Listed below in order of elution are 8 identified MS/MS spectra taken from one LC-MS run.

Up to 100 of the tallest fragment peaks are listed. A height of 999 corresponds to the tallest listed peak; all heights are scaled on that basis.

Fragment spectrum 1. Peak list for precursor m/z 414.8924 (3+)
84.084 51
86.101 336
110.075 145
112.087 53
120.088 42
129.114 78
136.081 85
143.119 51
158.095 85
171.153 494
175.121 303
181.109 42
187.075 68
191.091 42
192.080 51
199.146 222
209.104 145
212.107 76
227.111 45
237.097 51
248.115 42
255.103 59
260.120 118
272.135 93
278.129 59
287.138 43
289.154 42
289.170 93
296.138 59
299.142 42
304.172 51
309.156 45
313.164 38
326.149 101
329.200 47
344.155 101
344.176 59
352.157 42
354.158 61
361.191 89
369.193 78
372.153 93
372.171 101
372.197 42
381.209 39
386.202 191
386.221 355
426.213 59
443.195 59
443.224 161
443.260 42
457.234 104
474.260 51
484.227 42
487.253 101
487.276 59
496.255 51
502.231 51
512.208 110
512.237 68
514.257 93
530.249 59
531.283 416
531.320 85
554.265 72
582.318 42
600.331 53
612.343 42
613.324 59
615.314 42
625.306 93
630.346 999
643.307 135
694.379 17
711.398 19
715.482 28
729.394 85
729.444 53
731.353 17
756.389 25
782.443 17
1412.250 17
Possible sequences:
1. YAHASLITPNR (very likely)
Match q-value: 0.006
Measured neutral mass: 1241.655 Da
Peak assignments: y1 = 175.121, y2 = 289.170, y3 = 386.221, y4 = 487.276, b3 = 372.171, b5 = 530.249, y1-NH3 = 158.095, y2-NH3 = 272.135, y3-NH3 = 369.193, y7-H2O = 782.443, b3-H2O = 354.158, b5-H2O = 512.237, b6-H2O = 625.306, b6-H2O++ = 313.164, a3 = 344.176, imm(H) = 110.075, imm(R-NH3) = 112.087, imm(R) = 129.114

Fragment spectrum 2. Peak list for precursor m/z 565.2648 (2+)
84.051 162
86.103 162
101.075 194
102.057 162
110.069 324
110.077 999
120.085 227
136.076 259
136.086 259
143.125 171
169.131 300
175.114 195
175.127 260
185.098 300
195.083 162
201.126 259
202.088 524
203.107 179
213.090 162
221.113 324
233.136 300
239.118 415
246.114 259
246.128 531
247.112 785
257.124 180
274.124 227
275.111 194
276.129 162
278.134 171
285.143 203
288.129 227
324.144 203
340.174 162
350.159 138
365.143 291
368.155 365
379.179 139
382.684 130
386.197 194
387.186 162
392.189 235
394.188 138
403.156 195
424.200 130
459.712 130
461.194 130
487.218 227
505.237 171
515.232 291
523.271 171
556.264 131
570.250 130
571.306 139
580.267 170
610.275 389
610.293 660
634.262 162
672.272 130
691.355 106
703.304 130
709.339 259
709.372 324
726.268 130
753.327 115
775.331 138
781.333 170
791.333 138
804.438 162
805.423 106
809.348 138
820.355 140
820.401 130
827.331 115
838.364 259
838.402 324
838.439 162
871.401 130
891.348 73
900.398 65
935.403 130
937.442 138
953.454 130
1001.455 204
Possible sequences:
1. QYEVSNYAR (near certain)
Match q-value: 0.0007
Measured neutral mass: 1128.515 Da
Peak assignments: y4 = 523.271, y5 = 610.293, y6 = 709.372, y7 = 838.402, y8 = 1001.455, y3-NH3 = 392.189, y6-H2O = 691.355, y7-H2O = 820.401, b2-H2O = 274.124, b3-H2O = 403.156, b6-H2O = 703.304, precursor-H2O++ = 556.264, imm(Y) = 136.076

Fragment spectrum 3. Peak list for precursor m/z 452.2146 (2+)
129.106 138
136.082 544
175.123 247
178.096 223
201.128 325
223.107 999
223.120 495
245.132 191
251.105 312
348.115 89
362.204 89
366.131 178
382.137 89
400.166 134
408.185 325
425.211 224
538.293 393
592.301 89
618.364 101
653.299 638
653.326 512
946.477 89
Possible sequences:
1. SYDIYSR (very likely)
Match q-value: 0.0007
Measured neutral mass: 902.415 Da
Peak assignments: y3 = 425.211, y4 = 538.293, y5 = 653.326, b2 = 251.105, b3 = 366.131, y3-NH3 = 408.185, b3-H2O = 348.115, a2 = 223.107

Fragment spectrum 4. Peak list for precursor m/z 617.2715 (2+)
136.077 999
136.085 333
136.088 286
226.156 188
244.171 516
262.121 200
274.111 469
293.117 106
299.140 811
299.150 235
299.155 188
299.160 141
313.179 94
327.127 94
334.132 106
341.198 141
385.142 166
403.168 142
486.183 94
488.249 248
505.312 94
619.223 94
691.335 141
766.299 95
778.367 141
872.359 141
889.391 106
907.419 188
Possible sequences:
1. YYESGEFNPK (very likely)
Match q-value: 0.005
Measured neutral mass: 1232.528 Da
Peak assignments: y6 = 691.335, y7 = 778.367, y8 = 907.419, y2-H2O = 226.156, y4-NH3 = 488.249, y8-H2O = 889.391, a2 = 299.140, internal FN = 262.121, imm(Y) = 136.077

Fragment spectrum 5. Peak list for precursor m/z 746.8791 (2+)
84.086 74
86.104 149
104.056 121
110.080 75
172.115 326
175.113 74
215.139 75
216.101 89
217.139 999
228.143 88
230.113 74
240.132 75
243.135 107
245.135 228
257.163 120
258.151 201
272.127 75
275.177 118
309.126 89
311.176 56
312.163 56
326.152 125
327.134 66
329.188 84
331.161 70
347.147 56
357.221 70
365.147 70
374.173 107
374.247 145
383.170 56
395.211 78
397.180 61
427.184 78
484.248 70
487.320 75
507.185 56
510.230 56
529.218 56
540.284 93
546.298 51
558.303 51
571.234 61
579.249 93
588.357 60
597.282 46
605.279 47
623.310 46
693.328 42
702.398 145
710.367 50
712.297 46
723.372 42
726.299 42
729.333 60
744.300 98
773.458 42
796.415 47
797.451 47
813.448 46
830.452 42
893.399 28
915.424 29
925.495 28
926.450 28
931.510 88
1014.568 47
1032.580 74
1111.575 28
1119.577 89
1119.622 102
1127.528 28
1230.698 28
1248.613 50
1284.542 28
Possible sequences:
1. MLESTTQNTLVQK (near certain)
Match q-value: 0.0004
Measured neutral mass: 1491.744 Da
Peak assignments: y2 = 275.177, y3 = 374.247, y4 = 487.320, y8 = 931.510, y9 = 1032.580, y10 = 1119.622, b2 = 245.135, b3 = 374.173, y2-H2O = 257.163, y2-NH3 = 258.151, y3-NH3 = 357.221, y7-NH3 = 813.448, y9-H2O = 1014.568, a2 = 217.139, internal NTL-H2O = 311.176, internal NTL = 329.188, imm(M) = 104.056

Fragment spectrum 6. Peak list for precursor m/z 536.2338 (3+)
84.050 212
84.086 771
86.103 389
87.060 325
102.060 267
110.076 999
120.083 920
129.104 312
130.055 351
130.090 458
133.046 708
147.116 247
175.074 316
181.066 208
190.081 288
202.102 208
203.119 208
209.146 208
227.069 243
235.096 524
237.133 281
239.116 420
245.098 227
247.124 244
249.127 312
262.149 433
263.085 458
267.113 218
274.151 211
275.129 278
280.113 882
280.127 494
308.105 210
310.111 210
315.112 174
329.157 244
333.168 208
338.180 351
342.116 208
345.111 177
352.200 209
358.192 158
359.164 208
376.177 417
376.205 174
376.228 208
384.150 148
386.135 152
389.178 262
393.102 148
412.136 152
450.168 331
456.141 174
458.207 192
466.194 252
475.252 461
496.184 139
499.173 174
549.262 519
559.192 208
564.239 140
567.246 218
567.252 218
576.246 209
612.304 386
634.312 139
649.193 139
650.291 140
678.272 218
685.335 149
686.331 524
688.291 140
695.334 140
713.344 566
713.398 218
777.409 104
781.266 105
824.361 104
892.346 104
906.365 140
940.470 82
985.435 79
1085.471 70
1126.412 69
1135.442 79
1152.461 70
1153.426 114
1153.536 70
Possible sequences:
1. C(cam)FEDDNITHVNDK (near certain)
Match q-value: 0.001
Measured neutral mass: 1605.680 Da
Peak assignments: y3 = 376.177, y4 = 475.252, y5 = 612.304, y6 = 713.344, y8 = 940.470, y11++ = 650.291, b2 = 308.105, y6-H2O = 695.334, b5-H2O = 649.193, a2 = 280.113, imm(F) = 120.083

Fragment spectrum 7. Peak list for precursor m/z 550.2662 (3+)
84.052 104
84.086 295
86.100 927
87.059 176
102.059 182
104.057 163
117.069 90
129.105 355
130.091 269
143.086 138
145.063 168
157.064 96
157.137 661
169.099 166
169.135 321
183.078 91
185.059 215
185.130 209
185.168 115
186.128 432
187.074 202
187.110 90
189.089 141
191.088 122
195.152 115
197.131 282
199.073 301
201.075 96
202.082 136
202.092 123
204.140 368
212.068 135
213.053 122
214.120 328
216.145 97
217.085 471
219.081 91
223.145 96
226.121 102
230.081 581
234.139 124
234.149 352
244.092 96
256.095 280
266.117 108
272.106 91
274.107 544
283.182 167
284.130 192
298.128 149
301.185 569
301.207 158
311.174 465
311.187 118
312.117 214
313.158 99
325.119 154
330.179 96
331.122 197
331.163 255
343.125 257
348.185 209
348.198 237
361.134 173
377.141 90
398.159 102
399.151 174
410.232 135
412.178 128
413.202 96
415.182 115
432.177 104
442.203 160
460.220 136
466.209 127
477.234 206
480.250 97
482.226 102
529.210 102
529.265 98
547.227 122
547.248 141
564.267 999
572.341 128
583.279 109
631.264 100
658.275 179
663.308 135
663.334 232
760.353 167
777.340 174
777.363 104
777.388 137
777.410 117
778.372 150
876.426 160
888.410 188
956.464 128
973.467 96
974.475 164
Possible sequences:
1. ALSGESMPVNVSENSK (near certain)
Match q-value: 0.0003
Measured neutral mass: 1647.777 Da
Peak assignments: y2 = 234.149, y3 = 348.185, y4 = 477.234, y5 = 564.267, y6 = 663.334, y7 = 777.363, y8 = 876.426, b2 = 185.130, y3-H2O = 330.179, y3-NH3 = 331.163, y5-NH3 = 547.227, y7-NH3 = 760.353, y9-NH3 = 956.464, b4-H2O = 311.174, b7-H2O = 658.275, a2 = 157.137

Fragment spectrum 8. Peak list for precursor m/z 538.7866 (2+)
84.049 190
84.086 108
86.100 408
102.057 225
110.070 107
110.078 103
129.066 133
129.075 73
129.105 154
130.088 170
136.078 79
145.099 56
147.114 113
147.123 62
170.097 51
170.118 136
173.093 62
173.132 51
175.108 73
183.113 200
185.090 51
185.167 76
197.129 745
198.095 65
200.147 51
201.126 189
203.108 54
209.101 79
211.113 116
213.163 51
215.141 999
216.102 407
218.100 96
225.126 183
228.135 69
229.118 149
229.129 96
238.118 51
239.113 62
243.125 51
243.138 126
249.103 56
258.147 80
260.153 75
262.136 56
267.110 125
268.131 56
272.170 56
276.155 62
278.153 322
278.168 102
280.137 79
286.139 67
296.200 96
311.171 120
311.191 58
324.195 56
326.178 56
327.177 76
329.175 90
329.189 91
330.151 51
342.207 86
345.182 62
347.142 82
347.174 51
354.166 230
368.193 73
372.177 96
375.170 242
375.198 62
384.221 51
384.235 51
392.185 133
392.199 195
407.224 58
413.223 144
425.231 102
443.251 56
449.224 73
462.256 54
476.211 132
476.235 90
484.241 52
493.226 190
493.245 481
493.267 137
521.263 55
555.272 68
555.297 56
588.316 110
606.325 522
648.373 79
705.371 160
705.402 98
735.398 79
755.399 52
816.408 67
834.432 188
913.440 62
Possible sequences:
1. EIEVITNMK (near certain)
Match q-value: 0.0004
Measured neutral mass: 1075.559 Da
Peak assignments: y1 = 147.114, y2 = 278.153, y3 = 392.199, y4 = 493.245, y5 = 606.325, y6 = 705.402, y7 = 834.432, b2 = 243.138, b3 = 372.177, y1-NH3 = 130.088, y3-NH3 = 375.170, y4-NH3 = 476.211, y4-H2O++ = 238.118, y5-H2O = 588.316, b2-H2O = 225.126, b3-H2O = 354.166, b8-NH3 = 913.440, a2 = 215.141, internal EVIT = 443.251

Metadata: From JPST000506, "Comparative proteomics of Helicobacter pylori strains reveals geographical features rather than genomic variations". Experimental condition: organism: Helicobacter pylori. Proteins were proteolysed with trypsin.